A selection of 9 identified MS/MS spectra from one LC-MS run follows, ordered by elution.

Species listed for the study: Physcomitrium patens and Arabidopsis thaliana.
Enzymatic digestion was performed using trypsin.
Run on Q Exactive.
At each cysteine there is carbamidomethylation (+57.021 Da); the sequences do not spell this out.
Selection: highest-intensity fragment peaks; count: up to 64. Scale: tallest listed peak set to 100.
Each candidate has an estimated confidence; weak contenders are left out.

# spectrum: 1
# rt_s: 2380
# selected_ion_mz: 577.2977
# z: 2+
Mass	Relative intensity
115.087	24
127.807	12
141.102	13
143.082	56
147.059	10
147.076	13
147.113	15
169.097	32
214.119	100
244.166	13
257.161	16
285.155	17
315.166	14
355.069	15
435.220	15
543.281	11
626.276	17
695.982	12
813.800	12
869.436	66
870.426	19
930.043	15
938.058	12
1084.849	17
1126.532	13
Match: AAAAPDAAAEAPK
Confidence in the match: fairly high, 90%
Next best: none
Marked peaks: 115.087 a2; 141.102 int AP-CO; 143.082 b2; 147.113 y1; 169.097 int AP; 214.119 b3; 244.166 y2; 257.161 a4; 285.155 b4; 435.220 y9^2; 869.436 y9

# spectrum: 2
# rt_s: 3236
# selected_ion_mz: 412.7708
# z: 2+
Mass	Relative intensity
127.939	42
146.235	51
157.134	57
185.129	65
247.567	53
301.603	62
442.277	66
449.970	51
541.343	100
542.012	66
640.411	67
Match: LAVVAPVR
Confidence in the match: fairly high, 90%
Next best: none
Marked peaks: 157.134 a2; 185.129 b2; 442.277 y4; 541.343 y5; 640.411 y6

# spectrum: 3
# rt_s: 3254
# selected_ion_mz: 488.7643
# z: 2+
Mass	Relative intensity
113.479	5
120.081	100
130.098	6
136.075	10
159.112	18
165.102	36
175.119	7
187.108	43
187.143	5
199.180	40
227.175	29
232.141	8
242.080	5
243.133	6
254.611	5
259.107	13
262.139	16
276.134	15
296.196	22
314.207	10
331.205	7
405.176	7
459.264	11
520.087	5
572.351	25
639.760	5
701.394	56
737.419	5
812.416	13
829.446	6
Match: FQELQVGR
Confidence in the match: high, 99%
Next best: none
Marked peaks: 120.081 immonium F; 175.119 y1; 232.141 y2; 243.133 int EL; 259.107 b2-NH3; 276.134 b2; 331.205 y3; 405.176 b3; 459.264 y4; 572.351 y5; 701.394 y6; 812.416 y7-NH3; 829.446 y7

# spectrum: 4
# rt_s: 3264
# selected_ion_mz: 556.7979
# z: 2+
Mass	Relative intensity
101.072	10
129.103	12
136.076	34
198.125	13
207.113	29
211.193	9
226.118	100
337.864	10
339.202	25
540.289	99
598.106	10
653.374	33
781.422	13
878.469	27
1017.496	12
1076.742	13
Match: AYPQIPGNPR
Confidence in the match: fairly high, 90%
Next best: none
Marked peaks: 101.072 immonium Q; 136.076 immonium Y; 198.125 int PQ-CO; 207.113 a2; 226.118 int PQ; 339.202 int PQI; 540.289 y5; 653.374 y6; 781.422 y7; 878.469 y8

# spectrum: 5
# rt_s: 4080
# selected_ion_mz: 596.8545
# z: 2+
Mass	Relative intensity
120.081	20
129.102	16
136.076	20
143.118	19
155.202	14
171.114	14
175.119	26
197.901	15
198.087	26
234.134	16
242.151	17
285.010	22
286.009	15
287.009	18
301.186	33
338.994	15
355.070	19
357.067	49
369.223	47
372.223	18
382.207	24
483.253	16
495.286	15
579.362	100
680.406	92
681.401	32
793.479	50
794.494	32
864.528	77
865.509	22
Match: GTGLAITPLPPR
Confidence in the match: high, 99%
Next best: none
Marked peaks: 143.118 int GL-CO; 171.114 int GL; 175.119 y1; 198.087 b3-H2O; 242.151 int GLA; 369.223 y3; 382.207 b5-H2O; 495.286 b6-H2O; 579.362 y5; 680.406 y6; 864.528 y8

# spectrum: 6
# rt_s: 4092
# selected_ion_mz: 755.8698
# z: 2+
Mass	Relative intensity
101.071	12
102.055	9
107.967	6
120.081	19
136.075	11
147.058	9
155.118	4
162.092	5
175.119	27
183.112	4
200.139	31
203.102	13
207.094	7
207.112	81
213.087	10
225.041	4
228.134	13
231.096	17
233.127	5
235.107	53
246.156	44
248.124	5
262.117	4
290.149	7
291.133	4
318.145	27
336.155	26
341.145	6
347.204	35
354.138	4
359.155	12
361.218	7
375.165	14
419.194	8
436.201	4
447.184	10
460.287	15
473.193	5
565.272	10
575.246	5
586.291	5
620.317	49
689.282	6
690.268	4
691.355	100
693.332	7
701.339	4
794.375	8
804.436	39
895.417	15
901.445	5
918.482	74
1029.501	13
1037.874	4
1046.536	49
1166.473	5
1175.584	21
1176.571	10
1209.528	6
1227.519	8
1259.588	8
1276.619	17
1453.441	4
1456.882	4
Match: SFTEQNLACITAR
Confidence in the match: high, 99%
Next best: none
Marked peaks: 101.071 immonium Q; 102.055 immonium E; 120.081 immonium F; 175.119 y1; 200.139 int NL-CO; 203.102 int TE-CO; 207.112 a2; 213.087 int TE-H2O; 228.134 int NL; 231.096 int TE; 235.107 b2; 246.156 y2; 318.145 b3-H2O; 336.155 b3; 341.145 int TEQ-H2O; 347.204 y3; 359.155 int TEQ; 447.184 b4-H2O; 460.287 y4; 575.246 b5-H2O; 620.317 y5; 689.282 b6-H2O; 690.268 b6-NH3; 691.355 y6; 804.436 y7; 918.482 y8; 1046.536 y9; 1175.584 y10; 1276.619 y11

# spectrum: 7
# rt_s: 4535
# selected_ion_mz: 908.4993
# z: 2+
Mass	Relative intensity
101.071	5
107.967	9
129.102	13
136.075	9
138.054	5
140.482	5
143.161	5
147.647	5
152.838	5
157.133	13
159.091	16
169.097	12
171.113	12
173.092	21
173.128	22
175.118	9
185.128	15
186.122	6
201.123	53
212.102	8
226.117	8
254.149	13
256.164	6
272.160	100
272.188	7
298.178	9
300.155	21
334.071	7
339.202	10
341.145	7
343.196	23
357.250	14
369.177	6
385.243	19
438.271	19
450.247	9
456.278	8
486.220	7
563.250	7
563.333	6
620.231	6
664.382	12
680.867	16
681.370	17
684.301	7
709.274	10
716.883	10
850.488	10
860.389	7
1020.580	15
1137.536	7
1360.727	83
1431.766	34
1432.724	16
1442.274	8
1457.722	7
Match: TVAIAPNEGLSVTLTTTK
Confidence in the match: fairly high, 90%
Next best: none
Marked peaks: 129.102 y1-H2O; 157.133 int AI-CO; 169.097 int AP; 171.113 int VA; 173.128 a2; 185.128 int AI; 201.123 b2; 212.102 int PN; 254.149 b3-H2O; 256.164 int AIA; 272.160 b3; 300.155 int EGL; 341.145 int PNE; 357.250 a4; 385.243 b4; 438.271 b5-H2O; 456.278 b5; 563.333 y5; 664.382 y6; 680.867 y13^2; 681.370 y13^2 M+1; 850.488 y8; 1020.580 y10; 1360.727 y13; 1431.766 y14

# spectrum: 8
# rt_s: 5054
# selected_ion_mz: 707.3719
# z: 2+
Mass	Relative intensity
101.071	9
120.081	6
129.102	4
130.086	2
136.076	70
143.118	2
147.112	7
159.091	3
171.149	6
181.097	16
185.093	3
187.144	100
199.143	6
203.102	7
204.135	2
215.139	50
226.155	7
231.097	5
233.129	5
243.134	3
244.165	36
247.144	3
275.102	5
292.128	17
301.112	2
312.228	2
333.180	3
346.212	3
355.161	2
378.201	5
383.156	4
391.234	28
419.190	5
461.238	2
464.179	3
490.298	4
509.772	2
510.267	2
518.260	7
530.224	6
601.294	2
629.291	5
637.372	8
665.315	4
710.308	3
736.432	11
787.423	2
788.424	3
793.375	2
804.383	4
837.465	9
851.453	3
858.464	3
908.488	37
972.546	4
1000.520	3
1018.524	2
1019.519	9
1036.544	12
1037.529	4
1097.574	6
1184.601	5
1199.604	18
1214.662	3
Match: TLYQGDVFVFPK
Confidence in the match: high, 99%
Next best: none
Marked peaks: 101.071 immonium Q; 120.081 immonium F; 129.102 y1-H2O; 130.086 y1-NH3; 136.076 immonium Y; 147.112 y1; 187.144 a2; 215.139 b2; 226.155 y2-H2O; 244.165 y2; 247.144 int VF; 292.128 int YQ; 301.112 int QGD; 346.212 int VFV; 378.201 b3; 391.234 y3; 419.190 int GDVF; 461.238 int DVFV; 464.179 int YQGD; 490.298 y4; 509.772 y9-H2O^2; 510.267 y9-NH3^2; 637.372 y5; 736.432 y6; 851.453 y7; 908.488 y8; 1018.524 y9-H2O; 1019.519 y9-NH3; 1036.544 y9; 1199.604 y10

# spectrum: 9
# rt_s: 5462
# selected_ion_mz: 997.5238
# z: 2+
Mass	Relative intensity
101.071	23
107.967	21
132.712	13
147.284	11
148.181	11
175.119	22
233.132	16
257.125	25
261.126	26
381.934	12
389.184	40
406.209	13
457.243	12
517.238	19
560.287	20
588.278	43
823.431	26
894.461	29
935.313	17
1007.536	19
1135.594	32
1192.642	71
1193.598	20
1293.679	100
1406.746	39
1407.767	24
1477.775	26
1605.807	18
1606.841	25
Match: M(+15.99)LQQAITGGALATASEFIR
Confidence in the match: high, 99%
Next best: none
Marked peaks: 101.071 immonium Q; 175.119 y1; 233.132 a2; 257.125 int QQ; 261.126 b2; 389.184 b3; 517.238 b4; 560.287 a5; 588.278 b5; 823.431 y7; 894.461 y8; 1007.536 y9; 1135.594 y11; 1192.642 y12; 1293.679 y13; 1406.746 y14; 1477.775 y15